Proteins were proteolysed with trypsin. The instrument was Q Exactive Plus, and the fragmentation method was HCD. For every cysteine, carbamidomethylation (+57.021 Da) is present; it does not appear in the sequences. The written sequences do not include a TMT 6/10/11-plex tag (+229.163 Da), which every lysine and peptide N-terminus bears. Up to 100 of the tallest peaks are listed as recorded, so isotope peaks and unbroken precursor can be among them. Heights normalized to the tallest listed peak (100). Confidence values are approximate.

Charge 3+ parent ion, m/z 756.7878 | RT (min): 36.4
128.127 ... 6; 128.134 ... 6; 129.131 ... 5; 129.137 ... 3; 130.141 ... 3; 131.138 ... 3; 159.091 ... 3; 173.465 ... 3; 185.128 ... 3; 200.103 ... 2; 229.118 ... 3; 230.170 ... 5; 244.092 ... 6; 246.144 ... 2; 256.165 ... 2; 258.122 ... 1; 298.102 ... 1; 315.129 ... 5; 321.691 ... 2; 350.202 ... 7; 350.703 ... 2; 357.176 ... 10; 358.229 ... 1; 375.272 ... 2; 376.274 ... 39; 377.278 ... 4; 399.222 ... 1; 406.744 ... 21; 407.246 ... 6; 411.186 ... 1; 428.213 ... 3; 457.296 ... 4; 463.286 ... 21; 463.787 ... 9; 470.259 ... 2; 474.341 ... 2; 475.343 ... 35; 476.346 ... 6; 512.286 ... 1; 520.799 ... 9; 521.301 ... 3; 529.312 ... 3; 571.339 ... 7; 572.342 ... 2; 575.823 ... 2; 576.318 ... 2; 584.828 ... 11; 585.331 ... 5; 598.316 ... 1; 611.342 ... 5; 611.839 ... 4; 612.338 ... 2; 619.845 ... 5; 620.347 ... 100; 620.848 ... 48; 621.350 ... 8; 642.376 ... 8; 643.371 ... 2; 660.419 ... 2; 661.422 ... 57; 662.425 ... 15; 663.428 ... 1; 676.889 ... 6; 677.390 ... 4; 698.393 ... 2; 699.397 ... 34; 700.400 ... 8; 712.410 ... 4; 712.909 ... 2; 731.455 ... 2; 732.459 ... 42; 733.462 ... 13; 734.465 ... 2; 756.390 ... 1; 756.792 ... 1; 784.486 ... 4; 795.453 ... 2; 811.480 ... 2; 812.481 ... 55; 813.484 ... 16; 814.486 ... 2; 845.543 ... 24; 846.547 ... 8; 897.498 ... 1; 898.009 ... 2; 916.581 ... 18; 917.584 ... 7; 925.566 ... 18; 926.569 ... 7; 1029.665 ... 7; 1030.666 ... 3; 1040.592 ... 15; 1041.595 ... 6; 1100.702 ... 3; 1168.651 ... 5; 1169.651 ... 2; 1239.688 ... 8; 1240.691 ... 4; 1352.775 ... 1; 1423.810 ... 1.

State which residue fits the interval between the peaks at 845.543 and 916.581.
Subtraction gives 71.038, which matches the residue mass of alanine (A) (71.037).

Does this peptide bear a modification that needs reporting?
None.

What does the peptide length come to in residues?
It has 18 residues.

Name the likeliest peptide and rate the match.
#1 GAVNAGLLDQALALAWVK, high

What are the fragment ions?
661.422 y3 | 812.481 b7 | 732.459 y4 | 376.274 y1 | 475.343 y2 | 699.397 b6 | 845.543 y5 | 925.566 b8 | 916.581 y6 | 813.484 b7 13C | 662.425 y3 13C | 1040.592 b9 | 733.462 y4 13C | 357.176 int LDQ | 846.547 y5 13C | 1239.688 b11 | 700.400 b6 13C | 642.376 b5 | 1029.665 y7 | 926.569 b8 13C | 917.584 y6 13C | 571.339 b4 | 1041.595 b9 13C | 128.127 tag reporter | 476.346 y2 13C | 128.134 tag reporter | 244.092 int DQ | 230.170 cleaved tag | 315.129 int DQA | 129.131 tag reporter | 1168.651 b10 | 377.278 y1 13C | 457.296 b3 | 784.486 a7 | 1240.691 b11 13C | 1030.666 y7 13C | 185.128 int AL | 159.091 imm. W | 428.213 int LDQA | 131.138 tag reporter | 229.118 int LD | 130.141 tag reporter | 129.137 tag reporter | 1100.702 y8 | 1169.651 b10 13C | 200.103 int QA | 256.165 int ALA | 795.453 b7-NH3 | 814.486 b7 13C2 | 470.259 int LLDQ | 734.465 y4 13C2 | 572.342 b4 13C | 399.222 int GLLD | 1352.775 b12 | 258.122 int AW | 663.428 y3 13C2 | 1423.810 b13 | 358.229 b2

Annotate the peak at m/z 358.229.
The identity of the m/z 358.229 peak is b2: the first 2 residues (GA), charge 1+.

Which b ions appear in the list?
b2, b3, b4, b5, b6, b7, b8, b9, b10, b11, b12 and b13.

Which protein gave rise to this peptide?
Carboxylic ester hydrolase (CTHT_0031800, G0S4V4, Chaetomium thermophilum), residues 218 to 235.